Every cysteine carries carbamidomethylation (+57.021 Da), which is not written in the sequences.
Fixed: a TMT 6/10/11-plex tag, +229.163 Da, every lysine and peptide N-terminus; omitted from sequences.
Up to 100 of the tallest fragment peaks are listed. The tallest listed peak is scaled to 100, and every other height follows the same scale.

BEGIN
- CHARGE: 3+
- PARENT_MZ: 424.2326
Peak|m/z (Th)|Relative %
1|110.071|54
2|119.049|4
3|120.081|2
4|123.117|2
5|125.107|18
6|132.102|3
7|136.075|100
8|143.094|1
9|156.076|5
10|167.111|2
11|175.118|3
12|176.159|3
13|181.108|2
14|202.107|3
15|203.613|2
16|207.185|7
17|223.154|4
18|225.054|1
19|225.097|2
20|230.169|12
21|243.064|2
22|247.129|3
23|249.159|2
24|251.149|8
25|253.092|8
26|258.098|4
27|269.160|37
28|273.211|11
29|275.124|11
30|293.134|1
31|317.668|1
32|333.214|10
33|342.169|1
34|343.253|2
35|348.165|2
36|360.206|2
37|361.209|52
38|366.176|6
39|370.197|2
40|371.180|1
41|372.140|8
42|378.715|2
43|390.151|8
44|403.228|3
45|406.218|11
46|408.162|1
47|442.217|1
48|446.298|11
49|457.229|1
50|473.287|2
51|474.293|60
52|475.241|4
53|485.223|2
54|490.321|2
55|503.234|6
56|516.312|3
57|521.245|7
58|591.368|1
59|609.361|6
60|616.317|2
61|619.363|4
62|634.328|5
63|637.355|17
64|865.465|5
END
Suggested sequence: MLYLDHHL - 99%
Mods: only the fixed ones
Chemical formula: C56[13C]4H92N13[15N]O14S
Precursor error: +1.3 ppm
Explained intensity: 78%
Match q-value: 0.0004
Source protein: Uncharacterized protein (NEMVEDRAFT_v1g233708, A7SXU0)
Order not shown by the fragments: none
Peaks accounted for:
* 132.102 = y1
* 269.160 = y2
* 406.218 = y3
* 203.613 = y3(2+)
* 521.245 = y4
* 634.328 = y5
* 317.668 = y5(2+)
* 361.209 = b1
* 474.293 = b2
* 637.355 = b3
* 865.465 = b5
* 251.149 = y2-H2O
* 503.234 = y4-H2O
* 616.317 = y5-H2O
* 333.214 = a1
* 446.298 = a2
* 609.361 = a3
* 225.097 = int(DH-CO)
* 247.129 = int(HH-CO)
* 253.092 = int(DH)
* 275.124 = int(HH)
* 366.176 = int(LDH)
* 390.151 = int(DHH)
* 110.071 = imm. H
* 136.075 = imm. Y
* 230.169 = cleaved tag

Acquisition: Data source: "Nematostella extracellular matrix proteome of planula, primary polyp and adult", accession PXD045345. Organism(s): Nematostella vectensis. Sample details: material: decellularized mesoglea (extracellular matrix). Proteins were proteolysed with trypsin. Instrument = Q Exactive.